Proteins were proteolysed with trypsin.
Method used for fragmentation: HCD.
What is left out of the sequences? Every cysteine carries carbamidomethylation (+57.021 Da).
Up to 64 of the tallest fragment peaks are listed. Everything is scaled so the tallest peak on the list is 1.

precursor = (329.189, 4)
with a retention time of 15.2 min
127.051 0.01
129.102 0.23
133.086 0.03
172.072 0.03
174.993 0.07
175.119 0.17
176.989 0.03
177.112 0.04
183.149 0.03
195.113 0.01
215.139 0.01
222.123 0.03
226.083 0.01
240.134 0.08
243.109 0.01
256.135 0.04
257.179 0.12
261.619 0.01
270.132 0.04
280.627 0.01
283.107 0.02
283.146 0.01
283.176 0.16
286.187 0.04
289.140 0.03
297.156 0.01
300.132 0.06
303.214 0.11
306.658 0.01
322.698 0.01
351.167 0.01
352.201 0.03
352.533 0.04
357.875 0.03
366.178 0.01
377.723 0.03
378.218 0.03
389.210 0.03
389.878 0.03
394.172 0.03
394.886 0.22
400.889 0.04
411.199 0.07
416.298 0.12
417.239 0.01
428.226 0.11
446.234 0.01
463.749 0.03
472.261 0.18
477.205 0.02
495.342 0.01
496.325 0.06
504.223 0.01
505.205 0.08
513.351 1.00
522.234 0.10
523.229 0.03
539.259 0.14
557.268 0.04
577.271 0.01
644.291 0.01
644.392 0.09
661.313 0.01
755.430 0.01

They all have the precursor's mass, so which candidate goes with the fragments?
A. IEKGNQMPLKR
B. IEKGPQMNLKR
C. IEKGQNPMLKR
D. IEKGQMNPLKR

A
Count of matched b and y ions: 10 for A, 6 for B, 8 for C and 8 for D.

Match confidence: secure
Matched peaks: GN internal 172.07; y1 175.12; b3-H2O++ 177.11; a2 215.14; NQ internal 243.11; y4++ 257.18; y2-NH3 286.19; GNQ internal 300.13; y2 303.21; y5++ 322.70; y9+++ 357.88; y6-NH3++ 378.22; y10+++ 400.89; y3 416.30; KGNQ internal 428.23; y8-NH3++ 463.75; y8++ 472.26; y4-H2O 495.34; y4-NH3 496.33; y4 513.35; y5 644.39; y6-NH3 755.43